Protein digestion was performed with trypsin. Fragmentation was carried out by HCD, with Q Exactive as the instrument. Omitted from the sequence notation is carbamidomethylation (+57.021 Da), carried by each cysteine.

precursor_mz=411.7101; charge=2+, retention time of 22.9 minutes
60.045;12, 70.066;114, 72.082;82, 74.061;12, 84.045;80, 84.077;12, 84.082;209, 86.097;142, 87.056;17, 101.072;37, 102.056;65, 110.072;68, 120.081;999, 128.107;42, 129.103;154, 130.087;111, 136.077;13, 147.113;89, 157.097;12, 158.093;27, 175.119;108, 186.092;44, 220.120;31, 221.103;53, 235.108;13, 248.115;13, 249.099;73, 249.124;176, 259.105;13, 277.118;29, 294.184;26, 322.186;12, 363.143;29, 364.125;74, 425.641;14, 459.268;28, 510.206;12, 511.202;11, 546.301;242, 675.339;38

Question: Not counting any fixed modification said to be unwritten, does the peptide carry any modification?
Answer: None to report.

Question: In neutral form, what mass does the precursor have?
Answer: 821.406 Da, the result of (m/z minus 1.00728) times 2.

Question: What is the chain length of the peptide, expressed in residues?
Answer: The peptide has 7 residues.

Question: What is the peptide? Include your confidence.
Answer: FESGNLR
P(correct): 95%

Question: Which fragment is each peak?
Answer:
60.045 → imm S
84.045 → imm E-H2O
86.097 → imm L/I
87.056 → imm N
102.056 → imm E
120.081 → imm F
158.093 → y1-NH3
175.119 → y1
249.124 → a2
259.105 → b2-H2O
277.118 → b2
459.268 → y4
546.301 → y5
675.339 → y6

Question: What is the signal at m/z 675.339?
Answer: m/z 675.339 corresponds to y6, i.e. the last 6 residues (ESGNLR), charge 1+.